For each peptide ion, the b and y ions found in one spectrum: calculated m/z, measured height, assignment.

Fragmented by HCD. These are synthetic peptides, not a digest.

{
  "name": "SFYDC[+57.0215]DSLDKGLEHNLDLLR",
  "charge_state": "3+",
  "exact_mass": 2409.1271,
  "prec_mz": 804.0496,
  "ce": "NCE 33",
  "m_z": [175.1190,235.1077,288.2030,398.1711,401.2871,440.7536,513.1980,516.3140,590.3276,629.3981,654.3751,711.8886,743.4410,768.4307,811.9467,869.4601,880.4999,949.4755,1006.9890,1009.5425,1088.5206,1122.6266,1179.6481,1307.7430,1422.7699],
  "rel": [0.573,1.000,0.121,0.076,0.641,0.253,0.099,0.191,0.236,0.273,0.491,0.301,0.519,0.150,0.509,0.468,0.466,0.479,0.766,0.285,0.546,0.139,0.556,0.145,0.153],
  "annotation": ["y1","b2","y2","b3","y3","y7(2+)","b4","y4","y10(2+)","y5","y11(2+)","y12(2+)","y6","y13(2+)","y14(2+)","y15(2+)","y7","y16(2+)","y17(2+)","y8","y18(2+)","y9","y10","y11","y12"]
}

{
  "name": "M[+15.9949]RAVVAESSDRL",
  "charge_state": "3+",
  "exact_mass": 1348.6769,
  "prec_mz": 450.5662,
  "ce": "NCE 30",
  "m_z": [132.1019,188.0941,237.6283,245.6346,287.1625,288.2030,289.1506,304.1438,322.6811,353.6719,375.1809,387.2024,403.2299,474.2493,490.2620,573.3177,577.2940,609.7984,644.3549,706.3366,773.3975,777.3737,876.4421],
  "rel": [0.023,0.006,0.048,0.023,0.046,0.171,0.053,0.015,0.040,0.007,0.073,0.018,0.147,0.933,0.397,0.799,1.000,0.009,0.427,0.418,0.085,0.299,0.009],
  "annotation": ["y1","b3(2+)","b4(2+)","y4(2+)","b5(2+)","y2","y5(2+)","b2","b6(2+)","y6(2+)","b3","b7(2+)","y3","b4","y4","b5","y5","b11(2+)","b6","y6","b7","y7","y8"]
}

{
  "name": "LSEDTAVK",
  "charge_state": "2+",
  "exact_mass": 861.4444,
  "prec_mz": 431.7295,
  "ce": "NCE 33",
  "m_z": [147.1128,201.1234,246.1812,317.2183,418.2660,533.2930,662.3356,749.3676],
  "rel": [0.218,0.156,0.150,0.077,0.124,0.133,0.380,1.000],
  "annotation": ["y1","b2","y2","y3","y4","y5","y6","y7"]
}

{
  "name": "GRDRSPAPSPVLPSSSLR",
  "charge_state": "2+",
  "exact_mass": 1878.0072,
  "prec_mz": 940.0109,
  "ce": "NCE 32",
  "m_z": [175.1190,214.1299,329.1568,375.2350,462.2671,485.2579,646.3519,775.9361,833.4496,852.9550,955.5571,1139.6418,1233.6698,1307.7318,1394.7638,1550.8649],
  "rel": [0.585,0.060,0.754,0.114,0.076,0.154,0.111,1.000,0.373,0.455,0.124,0.195,0.086,0.214,0.261,0.160],
  "annotation": ["y1","b2","b3","y3","y4","b4","y6","y15(2+)","y16(2+)","b17(2+)","y9","y11","b12","y13","y14","y15"]
}